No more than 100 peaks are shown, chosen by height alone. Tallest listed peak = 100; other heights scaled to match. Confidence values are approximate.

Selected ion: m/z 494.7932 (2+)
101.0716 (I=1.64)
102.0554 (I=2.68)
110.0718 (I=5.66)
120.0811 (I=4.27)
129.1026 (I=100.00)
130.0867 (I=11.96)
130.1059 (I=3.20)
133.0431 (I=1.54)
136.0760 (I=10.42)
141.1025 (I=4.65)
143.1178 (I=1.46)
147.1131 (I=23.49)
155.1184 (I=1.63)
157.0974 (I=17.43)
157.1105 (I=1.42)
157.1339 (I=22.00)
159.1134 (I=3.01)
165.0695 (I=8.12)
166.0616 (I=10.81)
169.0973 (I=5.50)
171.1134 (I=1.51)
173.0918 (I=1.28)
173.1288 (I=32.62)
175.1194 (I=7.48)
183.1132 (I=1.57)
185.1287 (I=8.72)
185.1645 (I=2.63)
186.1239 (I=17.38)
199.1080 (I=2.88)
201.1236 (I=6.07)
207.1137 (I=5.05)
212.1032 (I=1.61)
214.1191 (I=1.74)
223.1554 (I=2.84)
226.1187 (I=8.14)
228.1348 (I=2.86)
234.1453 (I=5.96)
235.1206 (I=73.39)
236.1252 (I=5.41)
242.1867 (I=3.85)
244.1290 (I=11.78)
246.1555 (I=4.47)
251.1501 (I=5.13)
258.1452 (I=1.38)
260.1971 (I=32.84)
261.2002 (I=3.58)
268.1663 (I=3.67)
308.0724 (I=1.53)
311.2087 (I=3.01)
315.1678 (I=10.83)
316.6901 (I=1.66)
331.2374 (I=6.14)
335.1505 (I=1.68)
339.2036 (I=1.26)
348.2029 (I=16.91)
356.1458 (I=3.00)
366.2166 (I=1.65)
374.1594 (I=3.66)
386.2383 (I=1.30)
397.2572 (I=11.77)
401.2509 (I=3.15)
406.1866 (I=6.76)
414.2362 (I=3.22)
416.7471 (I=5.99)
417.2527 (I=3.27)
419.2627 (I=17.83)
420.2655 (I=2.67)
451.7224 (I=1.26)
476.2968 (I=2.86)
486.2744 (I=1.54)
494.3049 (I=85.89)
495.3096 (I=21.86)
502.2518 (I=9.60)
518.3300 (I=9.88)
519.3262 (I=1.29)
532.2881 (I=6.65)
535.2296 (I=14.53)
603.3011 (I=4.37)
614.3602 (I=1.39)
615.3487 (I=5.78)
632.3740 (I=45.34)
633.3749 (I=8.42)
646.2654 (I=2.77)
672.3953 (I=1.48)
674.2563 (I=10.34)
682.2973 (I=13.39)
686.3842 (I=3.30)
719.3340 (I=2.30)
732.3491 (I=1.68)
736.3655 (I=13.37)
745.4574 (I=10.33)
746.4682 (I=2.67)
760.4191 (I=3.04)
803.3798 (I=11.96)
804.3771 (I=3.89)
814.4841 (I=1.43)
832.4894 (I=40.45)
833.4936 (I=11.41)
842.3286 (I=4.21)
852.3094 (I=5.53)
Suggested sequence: GVSINVK(cam)SK - 90%
Modified residues: carbamidomethylation on K7
Formula: C42H77N13O14
Error: +0.6 ppm
Source protein: (R)-2-hydroxy-4-methylpentanoate CoA-transferase (hadA, Q5U921)
Protein positions: 70-78
Taxon: Clostridioides difficile
Neutral mass: 987.572 Da
Fragment annotation:
a2 129.10
y5 632.37
y7 832.49
y1 147.11
y3 419.26
b2 157.10
y1-NH3 130.09
b3 244.13
y7 isotope 833.49
int(SIN) 315.17
y6 745.46
y4 518.33
y5 isotope 633.37
b3-H2O 226.12
y7^2 416.75
y2 234.15
y5-NH3 615.35
y7^2 isotope 417.25
int(VSIN) 414.24
a2 isotope 130.11
y3-H2O 401.25
y3 isotope 420.27
y5^2 316.69
y7-H2O 814.48
y5-H2O 614.36
b4-H2O 339.20

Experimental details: Sample source (organism): Clostridioides difficile 630. Sample conditions: strain: 630; material: spores; extract: total spore proteins, urea 8 M. Digestion protease: trypsin. Precursors were fragmented using HCD; instrument: Q Exactive HF.